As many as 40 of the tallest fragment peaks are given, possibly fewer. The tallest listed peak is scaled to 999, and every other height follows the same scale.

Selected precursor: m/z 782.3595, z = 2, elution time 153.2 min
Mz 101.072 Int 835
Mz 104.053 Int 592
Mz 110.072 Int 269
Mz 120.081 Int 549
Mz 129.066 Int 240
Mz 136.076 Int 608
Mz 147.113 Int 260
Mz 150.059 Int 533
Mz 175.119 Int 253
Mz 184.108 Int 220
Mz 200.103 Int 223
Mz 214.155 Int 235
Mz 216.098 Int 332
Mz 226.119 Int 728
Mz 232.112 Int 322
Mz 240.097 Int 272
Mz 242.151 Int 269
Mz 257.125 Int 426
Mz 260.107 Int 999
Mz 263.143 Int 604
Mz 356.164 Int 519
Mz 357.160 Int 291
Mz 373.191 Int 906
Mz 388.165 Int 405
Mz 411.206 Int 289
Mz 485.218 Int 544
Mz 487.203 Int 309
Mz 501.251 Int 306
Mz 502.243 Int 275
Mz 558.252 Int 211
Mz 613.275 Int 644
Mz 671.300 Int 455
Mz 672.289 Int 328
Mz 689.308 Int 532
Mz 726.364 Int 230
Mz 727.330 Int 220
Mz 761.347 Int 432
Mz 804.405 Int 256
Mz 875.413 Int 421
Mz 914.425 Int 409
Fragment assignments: y1 150.06; y2 263.14; y7 875.41; b2 260.11; b3 373.19; b6 689.31; b8 914.43; y4-H2O 501.25; b3-NH3 356.16; b4-NH3 487.20; b6-H2O 671.30; b6-NH3 672.29; a1 101.07; a2 232.11; internal QL-CO 214.16; internal PQ 226.12; internal QL 242.15; internal QQ 257.13; internal PQM 357.16; internal QMQ 388.17; internal PQMQ 485.22; internal PQMQQ 613.28; internal PQMQQL 726.36; imm. M 104.05
Best hit: QMIMANPQMQQLM (confidence 99%)
Formula: C64H110N18O19S4 | Backbone bonds with an ion: 6 of 12 | Peptide ends: one end was not made by the enzyme | Residues the ladder does not order: Q1-M2, M4-N6, P7-Q8, M9-Q11

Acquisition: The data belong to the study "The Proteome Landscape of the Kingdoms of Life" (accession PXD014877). The sample: organism: Gallus gallus; fraction: high-pH fraction 7. Proteolytic enzyme: trypsin. Run on Q Exactive, fragmented with HCD.